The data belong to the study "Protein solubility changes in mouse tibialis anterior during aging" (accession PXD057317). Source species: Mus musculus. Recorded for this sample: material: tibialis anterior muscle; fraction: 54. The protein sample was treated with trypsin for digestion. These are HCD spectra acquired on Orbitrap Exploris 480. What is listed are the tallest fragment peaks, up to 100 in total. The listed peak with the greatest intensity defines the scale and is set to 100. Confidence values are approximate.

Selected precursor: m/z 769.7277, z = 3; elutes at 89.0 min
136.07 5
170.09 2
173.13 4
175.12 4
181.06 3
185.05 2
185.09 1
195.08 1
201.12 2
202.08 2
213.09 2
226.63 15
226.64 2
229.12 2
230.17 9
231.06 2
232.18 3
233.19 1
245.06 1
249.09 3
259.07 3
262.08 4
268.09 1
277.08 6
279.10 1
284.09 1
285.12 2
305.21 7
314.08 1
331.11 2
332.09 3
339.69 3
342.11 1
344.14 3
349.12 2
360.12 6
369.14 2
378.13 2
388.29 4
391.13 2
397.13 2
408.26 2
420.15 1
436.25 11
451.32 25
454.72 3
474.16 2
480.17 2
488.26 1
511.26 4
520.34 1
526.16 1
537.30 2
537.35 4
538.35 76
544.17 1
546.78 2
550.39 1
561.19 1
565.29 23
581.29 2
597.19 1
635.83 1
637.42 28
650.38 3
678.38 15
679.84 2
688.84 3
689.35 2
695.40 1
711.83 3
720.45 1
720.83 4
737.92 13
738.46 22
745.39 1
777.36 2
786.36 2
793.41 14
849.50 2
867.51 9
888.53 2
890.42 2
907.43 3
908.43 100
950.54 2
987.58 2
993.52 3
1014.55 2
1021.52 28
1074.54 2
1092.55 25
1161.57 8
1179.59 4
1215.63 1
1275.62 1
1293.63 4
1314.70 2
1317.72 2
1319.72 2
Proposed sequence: (tmtpro)-MEIDDLASNM(ox)ETVSK(tmtpro) (confidence 99%)
Mods: a TMTpro tag on the N-terminus, oxidation on M10 and a TMTpro tag on K15
Formula: C84[13C]14H165N19[15N]4O35S2
Precursor mass error: -0.8 ppm
Matched intensity: 76%
From protein: Myosin-4 (Myh4, Q5SX39)
Position in protein: 1230-1244
Taxon: Mus musculus
Measured neutral mass: 2306.161 Da
Order taken from the database: none
Matched peaks: 173.13 [int TV-CO], 201.12 [int TV], 202.08 [int SN], 229.12 [int ID], 231.06 [int DD], 249.09 [int M(ox)E-CO], 259.07 [int M(ox)E-H2O], 262.08 [int NM(ox)], 277.08 [int M(ox)E], 305.21 [whole tag], 331.11 [int SNM(ox)-H2O], 344.14 [int IDD], 349.12 [int SNM(ox)], 360.12 [int M(ox)ET-H2O], 378.13 [int M(ox)ET], 391.13 [int NM(ox)E], 408.26 [a1+], 420.15 [int ASNM(ox)], 436.25 [b1+], 451.32 [y1+], 520.34 [y2-H2O+], 537.30 [a2+], 538.35 [y2+], 565.29 [b2+], 637.42 [y3+], 650.38 [a3+], 678.38 [b3+], 720.45 [y4-H2O+], 738.46 [y4+], 793.41 [b4+], 849.50 [y5-H2O+], 867.51 [y5+], 890.42 [b5-H2O+], 908.43 [b5+], 950.54 [y6-CH4SO+], 993.52 [a6+], 1014.55 [y6+], 1021.52 [b6+], 1074.54 [b7-H2O+], 1092.55 [b7+], 1161.57 [b8-H2O+], 1179.59 [b8+], 1275.62 [b9-H2O+], 1293.63 [b9+]